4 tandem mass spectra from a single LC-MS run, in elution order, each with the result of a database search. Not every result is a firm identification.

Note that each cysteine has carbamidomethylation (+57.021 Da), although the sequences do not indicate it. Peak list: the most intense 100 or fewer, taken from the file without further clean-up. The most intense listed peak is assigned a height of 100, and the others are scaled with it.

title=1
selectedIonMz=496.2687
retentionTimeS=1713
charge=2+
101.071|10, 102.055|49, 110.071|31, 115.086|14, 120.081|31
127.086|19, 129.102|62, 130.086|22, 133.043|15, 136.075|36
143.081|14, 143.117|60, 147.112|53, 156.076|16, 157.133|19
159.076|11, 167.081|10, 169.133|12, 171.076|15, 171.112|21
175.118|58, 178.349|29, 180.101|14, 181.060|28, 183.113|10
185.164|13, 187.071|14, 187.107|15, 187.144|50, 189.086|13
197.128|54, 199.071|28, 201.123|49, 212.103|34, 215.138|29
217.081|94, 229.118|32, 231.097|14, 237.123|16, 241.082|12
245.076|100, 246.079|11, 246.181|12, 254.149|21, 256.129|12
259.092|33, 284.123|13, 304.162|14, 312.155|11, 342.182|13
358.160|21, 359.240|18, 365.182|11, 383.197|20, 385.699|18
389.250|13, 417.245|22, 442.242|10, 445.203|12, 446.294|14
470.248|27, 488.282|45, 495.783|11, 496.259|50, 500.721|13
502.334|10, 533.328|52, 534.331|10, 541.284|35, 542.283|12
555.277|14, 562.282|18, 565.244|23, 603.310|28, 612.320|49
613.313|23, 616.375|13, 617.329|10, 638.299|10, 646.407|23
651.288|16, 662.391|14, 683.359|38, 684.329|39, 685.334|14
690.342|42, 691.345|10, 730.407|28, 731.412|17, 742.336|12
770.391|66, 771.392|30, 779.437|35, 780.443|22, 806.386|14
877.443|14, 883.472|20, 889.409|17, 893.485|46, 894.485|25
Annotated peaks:
| m/z | ion |
|---|---|
| 147.112 | y1 +K |
| 246.181 | y2 +V |
| 446.294 | y4 +SL |
| 533.328 | y5 +S |
| 646.407 | y6 +L |
| 217.081 | b2 +ES |
| 129.102 | y1-H2O |
| 130.086 | y1-NH3 |
| 215.138 | y4-NH3²⁺ |
| 199.071 | b2-H2O |
| 102.055 | a1 |
| 189.086 | a2 |
| 534.331 | y5 isotope |
Sequence: ESELSSLVK
Confidence: 0.90
Modifications: none
Molecular formula: C42H74N10O17
Order taken from the database: E1-S2, S6-L7

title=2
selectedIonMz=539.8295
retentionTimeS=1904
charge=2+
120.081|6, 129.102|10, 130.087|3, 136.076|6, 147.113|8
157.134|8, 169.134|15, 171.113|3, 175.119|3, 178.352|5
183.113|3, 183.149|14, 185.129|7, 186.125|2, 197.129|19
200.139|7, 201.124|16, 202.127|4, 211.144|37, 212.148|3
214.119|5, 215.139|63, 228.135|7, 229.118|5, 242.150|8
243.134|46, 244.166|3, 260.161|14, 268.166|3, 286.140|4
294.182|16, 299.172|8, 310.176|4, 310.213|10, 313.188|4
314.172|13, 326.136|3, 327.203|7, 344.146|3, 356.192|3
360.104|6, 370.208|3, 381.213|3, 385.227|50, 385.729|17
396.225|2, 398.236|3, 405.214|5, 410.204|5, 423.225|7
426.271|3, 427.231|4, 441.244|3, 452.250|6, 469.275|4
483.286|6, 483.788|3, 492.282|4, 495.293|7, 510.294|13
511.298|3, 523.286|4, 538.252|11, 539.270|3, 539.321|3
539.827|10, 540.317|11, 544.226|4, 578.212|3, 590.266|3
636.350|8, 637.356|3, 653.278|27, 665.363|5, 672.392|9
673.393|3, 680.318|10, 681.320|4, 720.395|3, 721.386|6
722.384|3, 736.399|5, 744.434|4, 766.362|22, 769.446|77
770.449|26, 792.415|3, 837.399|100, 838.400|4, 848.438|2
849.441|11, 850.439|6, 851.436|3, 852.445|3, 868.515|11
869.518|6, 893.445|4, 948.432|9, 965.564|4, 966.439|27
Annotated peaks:
| m/z | ion |
|---|---|
| 147.113 | y1 +K |
| 294.182 | y2 +F |
| 672.392 | b7 |
| 129.102 | y1-H2O |
| 130.087 | y1-NH3 |
| 539.827 | prec²⁺ |
| 120.081 | immonium F |
| 673.393 | b7 isotope |
Sequence: AAITLTTLFK
Confidence: 0.35
Also possible: another sequence or form, probability 0.65
Probably co-isolated: LEAIDDEFK/2 at m/z 540.27, with b2 243.134, b3 314.172, y3 423.225, y4 538.252, y5 653.278, y6 766.362, y7 837.399, y8 966.439

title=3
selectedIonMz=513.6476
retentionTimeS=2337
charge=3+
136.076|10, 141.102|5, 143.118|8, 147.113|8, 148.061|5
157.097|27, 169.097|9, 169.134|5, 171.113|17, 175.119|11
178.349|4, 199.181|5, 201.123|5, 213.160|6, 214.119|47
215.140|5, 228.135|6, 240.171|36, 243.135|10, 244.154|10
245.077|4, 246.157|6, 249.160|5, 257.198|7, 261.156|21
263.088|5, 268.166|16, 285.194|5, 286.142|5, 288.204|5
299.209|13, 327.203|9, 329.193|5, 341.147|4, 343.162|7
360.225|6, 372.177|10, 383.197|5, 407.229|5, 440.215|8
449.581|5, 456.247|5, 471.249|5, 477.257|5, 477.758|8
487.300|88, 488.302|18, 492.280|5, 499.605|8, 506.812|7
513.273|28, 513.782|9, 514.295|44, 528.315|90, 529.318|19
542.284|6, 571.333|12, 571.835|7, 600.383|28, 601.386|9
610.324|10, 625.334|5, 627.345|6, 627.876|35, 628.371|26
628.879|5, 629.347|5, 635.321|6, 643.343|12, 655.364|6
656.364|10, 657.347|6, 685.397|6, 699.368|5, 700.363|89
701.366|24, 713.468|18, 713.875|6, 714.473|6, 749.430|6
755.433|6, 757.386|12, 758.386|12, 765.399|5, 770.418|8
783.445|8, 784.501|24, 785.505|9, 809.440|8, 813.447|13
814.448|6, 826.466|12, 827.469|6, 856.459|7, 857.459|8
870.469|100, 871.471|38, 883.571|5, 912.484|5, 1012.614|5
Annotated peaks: no ion series assigned
Sequence: none found

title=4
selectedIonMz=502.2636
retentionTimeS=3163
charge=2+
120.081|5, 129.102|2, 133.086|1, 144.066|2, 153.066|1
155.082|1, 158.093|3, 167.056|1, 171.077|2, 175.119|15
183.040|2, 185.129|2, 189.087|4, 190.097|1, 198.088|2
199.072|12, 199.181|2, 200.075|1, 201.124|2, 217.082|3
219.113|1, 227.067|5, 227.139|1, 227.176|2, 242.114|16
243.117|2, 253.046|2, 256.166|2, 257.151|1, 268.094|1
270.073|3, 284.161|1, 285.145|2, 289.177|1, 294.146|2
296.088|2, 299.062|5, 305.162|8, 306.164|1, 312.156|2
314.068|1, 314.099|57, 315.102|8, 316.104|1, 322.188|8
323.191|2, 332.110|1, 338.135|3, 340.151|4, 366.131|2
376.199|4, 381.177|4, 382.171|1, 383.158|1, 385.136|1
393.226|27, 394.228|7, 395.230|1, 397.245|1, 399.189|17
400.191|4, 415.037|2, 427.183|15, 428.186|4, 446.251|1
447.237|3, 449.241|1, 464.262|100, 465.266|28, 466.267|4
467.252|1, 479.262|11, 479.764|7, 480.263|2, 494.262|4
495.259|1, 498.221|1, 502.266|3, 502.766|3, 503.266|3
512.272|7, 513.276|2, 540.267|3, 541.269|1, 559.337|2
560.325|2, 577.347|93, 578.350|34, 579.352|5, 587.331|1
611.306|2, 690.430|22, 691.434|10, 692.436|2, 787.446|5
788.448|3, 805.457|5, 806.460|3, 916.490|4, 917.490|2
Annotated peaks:
| m/z | ion |
|---|---|
| 175.119 | y1 +R |
| 559.337 | y4 +RLD |
| 787.446 | y6 +VE |
| 916.490 | y7 +E |
| 217.082 | b2 +SE |
| 158.093 | y1-NH3 |
| 199.072 | b2-H2O |
| 427.183 | b4-H2O |
| 189.087 | a2 |
| 502.266 | prec²⁺ |
| 200.075 | b2-H2O isotope |
| 428.186 | b4-H2O isotope |
| 502.766 | prec²⁺ isotope |
| 503.266 | prec²⁺ 2nd isotope |
| 788.448 | y6 isotope |
| 917.490 | y7 isotope |
Sequence: SEVERLDR
Confidence: 0.35
Also possible: another sequence or form, probability 0.65

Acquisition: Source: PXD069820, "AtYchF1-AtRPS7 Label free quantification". Sample from Arabidopsis thaliana. Total protein from 11-day-old whole seedlings, chloroform-methanol precipitation, urea lysis, DTT/iodoacetamide, overnight tryptic digestion, C18 desalting; label-free LC-MS/MS on an Orbitrap Fusion Lumos. Protein digestion was performed with trypsin. Measured on Orbitrap Fusion Lumos (HCD).